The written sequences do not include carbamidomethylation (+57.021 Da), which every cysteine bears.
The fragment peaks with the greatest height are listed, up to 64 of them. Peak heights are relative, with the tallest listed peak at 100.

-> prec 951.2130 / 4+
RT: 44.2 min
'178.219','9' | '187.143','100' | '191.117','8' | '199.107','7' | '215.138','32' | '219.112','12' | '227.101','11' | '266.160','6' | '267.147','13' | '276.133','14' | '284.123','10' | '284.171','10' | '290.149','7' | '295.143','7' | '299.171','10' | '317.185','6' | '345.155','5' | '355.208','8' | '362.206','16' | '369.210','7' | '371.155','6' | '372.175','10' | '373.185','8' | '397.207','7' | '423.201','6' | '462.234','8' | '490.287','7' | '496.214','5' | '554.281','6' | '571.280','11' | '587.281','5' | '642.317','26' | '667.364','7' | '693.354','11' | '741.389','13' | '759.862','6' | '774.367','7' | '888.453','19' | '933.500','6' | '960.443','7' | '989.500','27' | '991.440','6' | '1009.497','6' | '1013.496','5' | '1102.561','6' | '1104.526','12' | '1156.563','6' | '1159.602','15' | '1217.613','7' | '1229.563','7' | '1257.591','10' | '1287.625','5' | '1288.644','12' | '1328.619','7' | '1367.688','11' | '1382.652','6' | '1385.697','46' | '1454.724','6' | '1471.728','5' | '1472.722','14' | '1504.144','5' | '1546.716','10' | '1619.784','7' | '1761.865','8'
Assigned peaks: 284.171 = y2, 355.208 = y3, 571.280 = y5, 642.317 = y6, 741.389 = y7, 888.453 = y8, 989.500 = y9, 1159.602 = y11, 1288.644 = y12, 1385.697 = y13, 693.354 = y13++, 1472.722 = y14, 1619.784 = y15, 215.138 = b2, 362.206 = b3, 266.160 = y2-H2O, 1367.688 = y13-H2O, 1454.724 = y14-H2O, 1156.563 = b11-H2O, 187.143 = a2, 191.117 = internal FA-CO, 199.107 = internal PE-CO, 219.112 = internal FA, 227.101 = internal PE, 267.147 = internal FF-CO, 276.133 = internal FQ, 284.123 = internal PEG, 290.149 = internal FAA, 295.143 = internal FF, 371.155 = internal SPEG, 397.207 = internal PEGL, 423.201 = internal FFQ, 587.281 = internal PVM(ox)SGV
Rank 1: TIFAAGNDDLRPVM(ox)SGVFFQFSPEGLTFVATDAHK (confidence 90%)
Modified residues: oxidation on M14
Elemental formula: C173H257N43O52S
Theoretical neutral mass: 3800.8508 Da
Mass error: -7.3 ppm
Share of listed intensity explained: 70%
Bond coverage: 14 of 34
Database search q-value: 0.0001
From protein: Beta sliding clamp (Fjoh_2720, A5FGC6)
Residues: 141-175
Observed mass: 3800.823 Da

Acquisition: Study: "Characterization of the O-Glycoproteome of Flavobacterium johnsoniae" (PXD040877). Sample organism: Flavobacterium johnsoniae UW101. Conditions of this sample: strain: UW101; material: soluble fraction; extract: SDS-PAGE gel bands, trypsin digest. Peptides were produced with trypsin as the protease. The mass spectrometer was Orbitrap Fusion Lumos.